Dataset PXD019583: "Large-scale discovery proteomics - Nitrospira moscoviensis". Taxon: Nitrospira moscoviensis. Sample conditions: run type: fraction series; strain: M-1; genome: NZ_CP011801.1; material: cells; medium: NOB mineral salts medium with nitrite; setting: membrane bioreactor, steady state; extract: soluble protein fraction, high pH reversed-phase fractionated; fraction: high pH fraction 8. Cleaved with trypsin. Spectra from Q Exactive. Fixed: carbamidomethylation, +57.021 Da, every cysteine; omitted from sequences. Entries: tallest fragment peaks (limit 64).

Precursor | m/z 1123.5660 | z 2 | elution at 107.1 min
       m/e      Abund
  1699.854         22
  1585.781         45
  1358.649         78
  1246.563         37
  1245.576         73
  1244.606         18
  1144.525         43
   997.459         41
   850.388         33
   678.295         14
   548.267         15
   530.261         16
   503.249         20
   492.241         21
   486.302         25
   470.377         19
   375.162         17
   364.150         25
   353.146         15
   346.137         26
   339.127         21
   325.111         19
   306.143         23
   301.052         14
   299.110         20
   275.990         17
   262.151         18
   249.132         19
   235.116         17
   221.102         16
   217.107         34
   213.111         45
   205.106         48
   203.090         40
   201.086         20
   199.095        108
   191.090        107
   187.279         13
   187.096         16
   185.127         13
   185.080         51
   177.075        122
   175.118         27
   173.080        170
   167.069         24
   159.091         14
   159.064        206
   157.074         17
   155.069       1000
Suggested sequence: EAYALLNLITFFTAGETESR - confident
Error: -4.1 ppm
Bond coverage: 13 of 19
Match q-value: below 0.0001
Species: Nitrospira moscoviensis
Fragment matches: 1358.649: y12, 1245.576: y11, 1585.781: y14, 1144.525: y10, 997.459: y9, 850.388: y8, 175.118: y1, 346.137: b3-H2O, 364.150: b3, 492.241: y4, 201.086: b2, 262.151: y2, 530.261: b5-H2O, 548.267: b5, 678.295: y6